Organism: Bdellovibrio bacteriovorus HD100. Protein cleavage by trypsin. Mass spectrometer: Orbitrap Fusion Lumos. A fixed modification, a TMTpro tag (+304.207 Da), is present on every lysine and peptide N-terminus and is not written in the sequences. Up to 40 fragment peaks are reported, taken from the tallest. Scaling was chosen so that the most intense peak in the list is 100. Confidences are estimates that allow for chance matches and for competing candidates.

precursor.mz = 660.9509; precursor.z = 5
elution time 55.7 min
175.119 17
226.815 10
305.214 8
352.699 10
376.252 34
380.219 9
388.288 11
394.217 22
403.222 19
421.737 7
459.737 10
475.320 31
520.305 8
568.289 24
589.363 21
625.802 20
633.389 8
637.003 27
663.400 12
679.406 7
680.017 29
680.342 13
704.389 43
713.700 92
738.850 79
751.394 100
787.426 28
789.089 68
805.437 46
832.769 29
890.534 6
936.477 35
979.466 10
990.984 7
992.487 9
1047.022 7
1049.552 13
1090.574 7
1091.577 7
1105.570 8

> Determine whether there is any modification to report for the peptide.
Nope.

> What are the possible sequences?
AVNDTMLLTEKPEDRPQHQQADR [very strong]

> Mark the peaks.
175.119 y1, 979.466 y8, 568.289 y9++, 625.802 y10++, 738.850 y12++, 637.003 y13+++, 680.017 y14+++, 713.700 y15+++, 751.394 y16+++, 789.089 y17+++, 832.769 y18+++, 376.252 b1, 475.320 b2, 589.363 b3, 704.389 b4, 805.437 b5, 936.477 b6, 1049.552 b7, 787.426 b5-H2O, 663.400 int. TEK, 305.214 intact tag

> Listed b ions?
b1, b2, b3, b4, b5, b6 and b7.